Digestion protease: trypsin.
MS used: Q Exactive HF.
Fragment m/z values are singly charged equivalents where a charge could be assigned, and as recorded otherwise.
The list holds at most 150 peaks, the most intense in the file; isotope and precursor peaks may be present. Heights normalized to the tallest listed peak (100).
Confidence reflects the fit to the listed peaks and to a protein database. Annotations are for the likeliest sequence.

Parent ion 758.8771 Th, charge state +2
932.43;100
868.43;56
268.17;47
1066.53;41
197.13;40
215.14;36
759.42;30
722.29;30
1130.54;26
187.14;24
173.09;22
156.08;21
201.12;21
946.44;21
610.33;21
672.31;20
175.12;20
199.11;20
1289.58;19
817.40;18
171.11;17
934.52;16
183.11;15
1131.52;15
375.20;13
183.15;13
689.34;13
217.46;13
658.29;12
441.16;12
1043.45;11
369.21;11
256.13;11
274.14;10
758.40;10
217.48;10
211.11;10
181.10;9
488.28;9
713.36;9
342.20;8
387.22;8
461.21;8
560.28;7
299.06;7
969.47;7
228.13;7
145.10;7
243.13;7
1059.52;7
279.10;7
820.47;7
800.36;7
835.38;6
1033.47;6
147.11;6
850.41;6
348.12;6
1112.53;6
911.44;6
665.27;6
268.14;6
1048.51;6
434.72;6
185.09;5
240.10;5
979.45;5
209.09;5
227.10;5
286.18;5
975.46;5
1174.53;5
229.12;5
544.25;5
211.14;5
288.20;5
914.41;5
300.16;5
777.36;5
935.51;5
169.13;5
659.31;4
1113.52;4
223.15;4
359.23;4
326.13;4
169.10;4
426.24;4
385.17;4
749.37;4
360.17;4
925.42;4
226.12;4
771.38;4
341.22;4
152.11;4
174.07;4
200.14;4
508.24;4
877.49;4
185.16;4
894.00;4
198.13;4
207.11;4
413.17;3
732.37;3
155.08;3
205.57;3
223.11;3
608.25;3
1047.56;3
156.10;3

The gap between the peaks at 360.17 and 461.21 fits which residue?
The interval measures 101.04 and matches threonine (T), residue mass 101.05.

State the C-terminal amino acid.
H (histidine).

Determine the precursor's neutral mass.
Take the m/z, subtract 1.00728, multiply what remains by 2, and you get 1515.740 Da.

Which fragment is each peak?
156.08 is y1 +H; 360.17 is y3 +GF; 461.21 is y4 +T; 608.25 is y5 +M(ox); 665.27 is y6 +G; 722.29 is y7 +G; 835.38 is y8 +L; 932.43 is y9 +P; 1033.47 is y10 +T; 1130.54 is y11 +P; 215.14 is b2 +LT; 286.18 is b3 +A; 387.22 is b4 +T; 544.25 is y5-CH4SO; 658.29 is y7-CH4SO; 771.38 is y8-CH4SO; 868.43 is y9-CH4SO; 914.41 is y9-H2O; 508.24 is y10-H2O^2; 1066.53 is y11-CH4SO; 1112.53 is y11-H2O; 197.13 is b2-H2O; 268.17 is b3-H2O; 369.21 is b4-H2O; 187.14 is a2; 359.23 is a4; 228.13 is internal LGG; 256.13 is internal TAT-H2O; 274.14 is internal TAT; 300.16 is internal TPT; 198.13 is b2-H2O iso1

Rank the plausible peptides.
LTATPTPLGGM(ox)TGFH
ID confidence: 0.99
Close rivals: none

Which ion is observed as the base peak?
The m/z 932.43 peak is y9, meaning the last 9 residues (PLGGMTGFH), charge 1+.

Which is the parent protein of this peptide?
Splicing factor 3B subunit 1 (SF3B1, O75533), residues 431 to 445.

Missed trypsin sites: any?
Missed sites: 0.